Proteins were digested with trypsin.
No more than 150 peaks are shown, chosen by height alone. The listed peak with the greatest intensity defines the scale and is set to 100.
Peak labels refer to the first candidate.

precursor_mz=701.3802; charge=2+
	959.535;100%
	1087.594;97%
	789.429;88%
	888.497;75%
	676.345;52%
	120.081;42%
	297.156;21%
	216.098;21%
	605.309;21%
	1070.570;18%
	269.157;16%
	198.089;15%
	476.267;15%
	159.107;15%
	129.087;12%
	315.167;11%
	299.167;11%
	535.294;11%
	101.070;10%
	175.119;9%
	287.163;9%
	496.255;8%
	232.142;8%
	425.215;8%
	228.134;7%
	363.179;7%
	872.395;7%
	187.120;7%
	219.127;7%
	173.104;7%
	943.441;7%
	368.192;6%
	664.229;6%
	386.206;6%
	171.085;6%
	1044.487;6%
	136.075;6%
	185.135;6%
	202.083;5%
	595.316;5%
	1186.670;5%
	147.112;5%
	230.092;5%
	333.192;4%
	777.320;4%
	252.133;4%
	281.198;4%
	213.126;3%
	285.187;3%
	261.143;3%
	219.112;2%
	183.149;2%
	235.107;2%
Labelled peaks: [(101.070, "a2"), (175.119, "y1"), (198.089, "b3-H2O"), (216.098, "b3"), (228.134, "int(VQ)"), (232.142, "y2"), (297.156, "b4-H2O"), (315.167, "b4"), (363.179, "y3"), (386.206, "int(ASVQ)"), (425.215, "b5-H2O"), (476.267, "y4"), (496.255, "b6-H2O"), (535.294, "y10-H2O²⁺"), (595.316, "b7-H2O"), (605.309, "y5"), (676.345, "y6"), (789.429, "y7"), (888.497, "y8"), (959.535, "y9"), (1070.570, "y10-NH3"), (1087.594, "y10"), (1186.670, "y11")]
Rank 1: GASVQAVLAELMGR (prob. 99%)
Modifications: none
Chemical formula: C59H104N18O19S
Monoisotopic mass: 1400.7446 Da
Error: +0.9 ppm
Share of listed intensity explained: 74%
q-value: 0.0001
Neutral mass: 1400.746 Da
Order not fixed by the main ion series: G1-S3